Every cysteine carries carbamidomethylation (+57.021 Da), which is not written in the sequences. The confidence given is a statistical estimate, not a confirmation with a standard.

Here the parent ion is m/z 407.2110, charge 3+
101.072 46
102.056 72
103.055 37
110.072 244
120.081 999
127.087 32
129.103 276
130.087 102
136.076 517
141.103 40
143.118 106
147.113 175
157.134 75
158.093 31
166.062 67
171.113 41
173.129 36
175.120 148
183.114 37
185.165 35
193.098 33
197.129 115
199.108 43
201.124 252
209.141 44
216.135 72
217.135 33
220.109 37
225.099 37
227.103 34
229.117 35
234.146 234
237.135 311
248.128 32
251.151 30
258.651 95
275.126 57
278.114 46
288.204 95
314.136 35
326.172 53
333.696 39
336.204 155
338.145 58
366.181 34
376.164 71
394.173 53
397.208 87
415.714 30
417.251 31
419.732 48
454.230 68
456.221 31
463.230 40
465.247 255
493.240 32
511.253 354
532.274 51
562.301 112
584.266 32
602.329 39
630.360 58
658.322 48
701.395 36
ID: VHVEPFGGYSK
Assignment confidence: 0.99
Lower-ranked matches: none
Mods: none
Monoisotopic mass: 1218.6033 Da
Mass error: +6.4 ppm
Bonds covered: 9 of 10
Precursor neutral mass: 1218.611 Da
Specificity: one end was not made by the enzyme
Order taken from the database: V1-H2
Fragment matches:
120.081: imm. F
136.076: imm. Y
511.253: y5
237.135: b2
129.103: y1-H2O
465.247: b4
201.124: internal VE-CO
110.072: imm. H
234.146: y2
147.113: y1
336.204: b3
562.301: b5
130.087: y1-NH3
397.208: y3
102.056: imm. E
216.135: y2-H2O
454.230: y4
326.172: internal VEP
658.322: y6
278.114: internal GGY
209.141: a2
199.108: y3++
463.230: internal HVEP
229.117: internal VE
227.103: internal EP
366.181: internal HVE
493.240: y5-H2O

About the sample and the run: Digest: trypsin. Instrument used: Q Exactive. Fragmentation used: HCD.